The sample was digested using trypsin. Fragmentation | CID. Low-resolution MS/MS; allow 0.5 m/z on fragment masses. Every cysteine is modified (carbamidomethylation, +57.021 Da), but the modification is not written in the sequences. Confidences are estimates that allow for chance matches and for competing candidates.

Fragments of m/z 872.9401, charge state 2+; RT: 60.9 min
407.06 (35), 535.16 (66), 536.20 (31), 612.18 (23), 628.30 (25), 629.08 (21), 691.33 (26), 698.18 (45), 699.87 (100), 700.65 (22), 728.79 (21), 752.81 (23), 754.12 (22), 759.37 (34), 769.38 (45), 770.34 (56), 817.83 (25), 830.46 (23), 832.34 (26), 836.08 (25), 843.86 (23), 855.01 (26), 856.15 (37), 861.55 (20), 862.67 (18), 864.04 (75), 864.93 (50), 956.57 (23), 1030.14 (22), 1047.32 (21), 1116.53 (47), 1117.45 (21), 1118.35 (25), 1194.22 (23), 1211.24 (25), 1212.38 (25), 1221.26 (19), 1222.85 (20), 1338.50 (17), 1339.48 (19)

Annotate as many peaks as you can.
precursor-H2O++ = 864.04, y5 = 535.16, y10 = 1116.53, y6 = 698.18, y7 = 769.38, y4 = 407.06, y13++ = 759.37, y5 13C = 536.20, b5-NH3 = 612.18, y10 13C = 1117.45, b9 = 1047.32, b11 = 1338.50

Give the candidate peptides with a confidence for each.
1. QVQCISFIAYKPAGY: very strong, 99%

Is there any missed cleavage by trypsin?
Zero missed sites.

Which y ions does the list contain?
y4, y5, y6, y7, y10 and y13.

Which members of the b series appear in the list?
b9 and b11.

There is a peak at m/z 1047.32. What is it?
The ion observed at m/z 1047.32 is b9. It represents the first 9 residues (QVQCISFIA), charge 1+.